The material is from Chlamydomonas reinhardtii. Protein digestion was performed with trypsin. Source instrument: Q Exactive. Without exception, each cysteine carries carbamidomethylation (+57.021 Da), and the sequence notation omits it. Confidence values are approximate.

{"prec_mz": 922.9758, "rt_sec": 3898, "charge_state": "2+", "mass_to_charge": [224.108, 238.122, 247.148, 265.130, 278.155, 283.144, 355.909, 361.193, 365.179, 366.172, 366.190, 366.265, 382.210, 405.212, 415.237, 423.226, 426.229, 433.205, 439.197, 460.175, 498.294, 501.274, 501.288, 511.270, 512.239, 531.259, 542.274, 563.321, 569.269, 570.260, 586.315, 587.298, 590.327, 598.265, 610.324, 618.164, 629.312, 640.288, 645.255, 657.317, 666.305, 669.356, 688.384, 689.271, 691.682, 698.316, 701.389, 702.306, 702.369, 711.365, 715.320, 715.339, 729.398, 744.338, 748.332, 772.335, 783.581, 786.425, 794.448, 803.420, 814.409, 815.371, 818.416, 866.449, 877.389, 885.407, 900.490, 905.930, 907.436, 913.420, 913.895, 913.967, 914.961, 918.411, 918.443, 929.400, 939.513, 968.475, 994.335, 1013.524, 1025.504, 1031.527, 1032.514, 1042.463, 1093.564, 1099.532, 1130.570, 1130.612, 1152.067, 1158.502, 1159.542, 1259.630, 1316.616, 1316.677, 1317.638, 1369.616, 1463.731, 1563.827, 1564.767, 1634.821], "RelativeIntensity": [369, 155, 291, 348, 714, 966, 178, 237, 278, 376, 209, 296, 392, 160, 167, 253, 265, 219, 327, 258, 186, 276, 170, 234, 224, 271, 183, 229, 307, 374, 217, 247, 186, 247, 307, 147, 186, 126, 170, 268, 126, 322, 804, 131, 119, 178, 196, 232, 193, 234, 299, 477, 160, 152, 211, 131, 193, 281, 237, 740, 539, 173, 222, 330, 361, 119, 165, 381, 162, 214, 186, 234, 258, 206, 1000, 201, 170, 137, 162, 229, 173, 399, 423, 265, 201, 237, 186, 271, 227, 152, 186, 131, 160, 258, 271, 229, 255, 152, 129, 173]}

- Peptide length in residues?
  Residue count: 17.

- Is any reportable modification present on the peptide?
  Yes; deamidation on N10.

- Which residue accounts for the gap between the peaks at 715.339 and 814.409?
  The gap amounts to 99.070; the matching residue is valine (V) at residue mass 99.068.

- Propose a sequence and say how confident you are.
  NPAVFGEVLN(+0.98)DVEELAK (confidence 99%)

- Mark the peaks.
  265.130,b3-H2O
283.144,b3
365.179,b4-NH3
382.210,b4
415.237,internal PAVF
511.270,b5-H2O
569.269,b6-NH3
688.384,y6
698.316,b7-NH3
715.339,b7
803.420,y7
814.409,b8
913.967,prec-H2O²⁺
918.443,y8
1013.524,y9-H2O
1025.504,b10-NH3
1031.527,y9
1130.612,y10
1259.630,y11
1316.677,y12
1463.731,y13

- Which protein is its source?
  GCK domain-containing protein (CHLRE_03g144827v5, A0A2K3DV93), residues 93 to 109.

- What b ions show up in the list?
  b3, b4, b7 and b8.

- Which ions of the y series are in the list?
  y6, y7, y8, y9, y10, y11, y12 and y13.

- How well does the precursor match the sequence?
  The calculated m/z equals 922.9675; accordingly, the error equals +9.0 ppm.